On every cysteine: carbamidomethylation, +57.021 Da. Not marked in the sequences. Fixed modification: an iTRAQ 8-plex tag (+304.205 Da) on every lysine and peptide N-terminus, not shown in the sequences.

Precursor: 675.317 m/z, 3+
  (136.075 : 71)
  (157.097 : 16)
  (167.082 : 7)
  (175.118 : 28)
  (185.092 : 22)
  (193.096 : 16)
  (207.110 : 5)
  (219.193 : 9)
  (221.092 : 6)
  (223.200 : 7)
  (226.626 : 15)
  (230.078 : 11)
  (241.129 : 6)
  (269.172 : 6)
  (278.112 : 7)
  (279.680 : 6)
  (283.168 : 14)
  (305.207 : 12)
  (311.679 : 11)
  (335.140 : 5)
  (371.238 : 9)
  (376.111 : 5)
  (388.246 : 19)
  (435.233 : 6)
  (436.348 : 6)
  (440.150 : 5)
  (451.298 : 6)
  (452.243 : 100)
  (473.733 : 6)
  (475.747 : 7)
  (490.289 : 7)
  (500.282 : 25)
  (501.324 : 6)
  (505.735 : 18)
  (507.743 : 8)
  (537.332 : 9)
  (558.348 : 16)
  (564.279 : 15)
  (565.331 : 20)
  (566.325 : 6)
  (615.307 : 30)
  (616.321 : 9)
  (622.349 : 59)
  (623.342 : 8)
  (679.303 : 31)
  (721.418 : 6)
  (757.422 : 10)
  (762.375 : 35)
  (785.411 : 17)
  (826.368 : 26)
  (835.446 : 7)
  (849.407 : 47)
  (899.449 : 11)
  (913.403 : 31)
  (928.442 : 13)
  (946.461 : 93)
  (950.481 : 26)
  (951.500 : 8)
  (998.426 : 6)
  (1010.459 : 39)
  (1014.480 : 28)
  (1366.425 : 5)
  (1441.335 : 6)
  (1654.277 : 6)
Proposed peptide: M(+15.99)LGYNDPSFDELM(+15.99)R (0.99)
Formula: C80[13C]7H134N21[15N]O29S2; Theoretical neutral mass: 2022.9334 Da; Backbone bonds with an ion: 12 of 13; Protein match: Citrate synthase (PHATRDRAFT_30145, B7G9P5); Protein positions: 248-261; Measured neutral mass: 2022.929 Da
Peak assignments: {"immonium Y": 136.075, "internal PS-CO": 157.097, "internal PS-H2O": 167.082, "y1": 175.118, "internal PS": 185.092, "internal GY-CO": 193.096, "internal GY": 221.092, "internal YN": 278.112, "y3-CH4SO": 371.238, "y3": 435.233, "b1": 452.243, "y8-CH4SO++": 473.733, "y4-CH4SO": 500.282, "y8++": 505.735, "a2": 537.332, "b3-CH4SO": 558.348, "y4": 564.279, "b2": 565.331, "y5-CH4SO": 615.307, "b3": 622.349, "y5": 679.303, "b4-CH4SO": 721.418, "a4": 757.422, "y6-CH4SO": 762.375, "b4": 785.411, "y6": 826.368, "y7-CH4SO": 849.407, "b5": 899.449, "y7": 913.403, "y8-CH4SO": 946.461, "b6-CH4SO": 950.481, "y8": 1010.459, "b6": 1014.480}

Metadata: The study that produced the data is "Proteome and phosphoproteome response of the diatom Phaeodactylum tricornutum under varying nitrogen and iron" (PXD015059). The sample is from Phaeodactylum tricornutum. Digestion enzyme: trypsin. The instrument used was LTQ Orbitrap Velos.